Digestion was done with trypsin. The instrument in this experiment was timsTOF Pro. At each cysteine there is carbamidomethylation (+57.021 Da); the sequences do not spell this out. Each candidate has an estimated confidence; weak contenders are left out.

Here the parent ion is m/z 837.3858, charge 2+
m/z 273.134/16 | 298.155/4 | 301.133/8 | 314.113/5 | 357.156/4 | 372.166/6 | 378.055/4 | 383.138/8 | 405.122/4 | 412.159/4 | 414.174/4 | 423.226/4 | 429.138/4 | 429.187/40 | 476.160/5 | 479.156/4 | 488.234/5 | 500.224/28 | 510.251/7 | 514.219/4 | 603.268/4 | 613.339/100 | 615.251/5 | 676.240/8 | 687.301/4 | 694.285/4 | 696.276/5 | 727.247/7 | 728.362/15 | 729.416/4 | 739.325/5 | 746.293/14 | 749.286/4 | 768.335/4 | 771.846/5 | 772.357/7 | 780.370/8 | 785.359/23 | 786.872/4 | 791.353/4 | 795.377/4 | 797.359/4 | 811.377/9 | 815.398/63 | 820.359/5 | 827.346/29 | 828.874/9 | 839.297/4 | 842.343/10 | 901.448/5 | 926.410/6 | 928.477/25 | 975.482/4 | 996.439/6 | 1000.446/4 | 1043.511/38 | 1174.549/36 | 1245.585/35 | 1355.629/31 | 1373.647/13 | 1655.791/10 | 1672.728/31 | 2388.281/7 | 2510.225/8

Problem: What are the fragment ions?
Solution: 273.13 [a2], 301.13 [b2], 412.16 [b3-NH3], 429.19 [b3], 500.22 [b4], 613.34 [y5], 728.36 [y6], 746.29 [b6], 771.85 [y13-NH3++], 780.37 [y13++], 815.40 [y7], 828.87 [p-NH3++], 842.34 [b7-NH3], 928.48 [y8], 1043.51 [y9], 1174.55 [y10], 1245.59 [y11], 1355.63 [y12-H2O], 1373.65 [y12]

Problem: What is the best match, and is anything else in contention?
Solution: NWQAMDLSDPNNLR
Conf.: firm, 99%

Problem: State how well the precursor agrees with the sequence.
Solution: The calculated value is m/z 837.3887, and the resulting error is -3.4 ppm.

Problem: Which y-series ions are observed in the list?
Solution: y5, y6, y7, y8, y9, y10, y11, y12 and y13.